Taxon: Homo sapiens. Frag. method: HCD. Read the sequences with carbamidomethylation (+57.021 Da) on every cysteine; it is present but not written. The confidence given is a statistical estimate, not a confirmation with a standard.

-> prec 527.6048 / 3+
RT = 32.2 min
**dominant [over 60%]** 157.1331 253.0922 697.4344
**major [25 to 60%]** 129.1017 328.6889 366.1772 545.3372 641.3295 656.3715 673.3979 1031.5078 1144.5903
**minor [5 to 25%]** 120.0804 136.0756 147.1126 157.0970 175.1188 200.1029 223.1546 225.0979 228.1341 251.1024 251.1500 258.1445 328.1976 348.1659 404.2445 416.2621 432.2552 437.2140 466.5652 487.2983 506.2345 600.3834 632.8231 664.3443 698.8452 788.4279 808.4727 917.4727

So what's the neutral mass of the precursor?
Take the m/z, subtract 1.00728, multiply what remains by 3, and you get 1579.793 Da.

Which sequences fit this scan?
AIDHLNEDQLREK, confident

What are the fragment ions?
y1-H2O 129.1017, y1 147.1126, a2 157.1331, internal HL-CO 223.1546, internal DH-CO 225.0979, internal LN 228.1341, internal HL 251.1500, internal DH 253.0922, y2-H2O 258.1445, y5-H2O^2 328.1976, y5-NH3^2 328.6889, internal IDH 366.1772, y3 432.2552, b4 437.2140, y4 545.3372, y10-NH3^2 632.8231, y10^2 641.3295, y5-NH3 656.3715, b6 664.3443, y5 673.3979, y11^2 698.8452, y6 788.4279, y7 917.4727, y8 1031.5078, y9 1144.5903

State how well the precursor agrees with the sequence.
Referenced to the computed m/z of 527.6058, the error is -1.8 ppm.

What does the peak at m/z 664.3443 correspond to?
The ion b6 accounts for m/z 664.3443: the first 6 residues (AIDHLN), charge 1+.

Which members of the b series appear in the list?
b4 and b6.